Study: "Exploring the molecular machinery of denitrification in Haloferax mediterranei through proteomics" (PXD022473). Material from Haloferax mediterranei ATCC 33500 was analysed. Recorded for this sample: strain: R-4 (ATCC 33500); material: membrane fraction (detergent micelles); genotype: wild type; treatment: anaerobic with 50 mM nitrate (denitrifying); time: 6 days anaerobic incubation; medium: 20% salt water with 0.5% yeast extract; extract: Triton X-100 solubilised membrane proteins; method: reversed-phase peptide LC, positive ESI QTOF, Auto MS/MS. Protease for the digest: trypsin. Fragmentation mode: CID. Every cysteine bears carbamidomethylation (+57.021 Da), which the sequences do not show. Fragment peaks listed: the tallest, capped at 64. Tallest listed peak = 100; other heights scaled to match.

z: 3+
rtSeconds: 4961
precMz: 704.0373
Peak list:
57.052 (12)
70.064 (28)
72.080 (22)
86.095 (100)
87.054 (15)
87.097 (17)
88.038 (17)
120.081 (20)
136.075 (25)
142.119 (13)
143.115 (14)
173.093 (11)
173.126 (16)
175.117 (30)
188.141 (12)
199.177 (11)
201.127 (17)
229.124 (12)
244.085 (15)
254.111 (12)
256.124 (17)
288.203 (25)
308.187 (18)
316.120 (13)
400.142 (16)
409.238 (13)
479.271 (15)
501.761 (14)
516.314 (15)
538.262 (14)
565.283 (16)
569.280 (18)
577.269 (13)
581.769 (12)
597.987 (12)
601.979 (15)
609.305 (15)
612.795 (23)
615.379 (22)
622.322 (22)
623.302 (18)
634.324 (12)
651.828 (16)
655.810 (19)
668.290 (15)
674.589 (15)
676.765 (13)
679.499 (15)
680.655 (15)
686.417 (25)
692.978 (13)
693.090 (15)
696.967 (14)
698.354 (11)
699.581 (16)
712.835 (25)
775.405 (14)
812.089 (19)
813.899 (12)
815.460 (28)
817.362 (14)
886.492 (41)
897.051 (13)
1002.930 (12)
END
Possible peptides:
1. SLVHADLSGADSAAEAVDLLR - high, 90%
PTMs: none; Calculated mass: 2109.0702 Da; Error: +9.4 ppm; Backbone bonds with an ion: 9 of 20; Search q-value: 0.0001; Precursor neutral mass: 2109.090 Da; Order not shown by the fragments: S1-L2, V3-S12, D18-L19
Fragment matches: imm. V (72.080); imm. L/I (86.095); imm. L/I 13C (87.097); imm. D (88.038); a2 (173.126); y1 (175.117); b2 (201.127); y2 (288.203); y9^2 (479.271); y4 (516.314); b12^2 (577.269); b13^2 (612.795); y5 (615.379); y6 (686.417); parent-NH3^3 (698.354); b15^2 (712.835); y7 (815.460); y8 (886.492)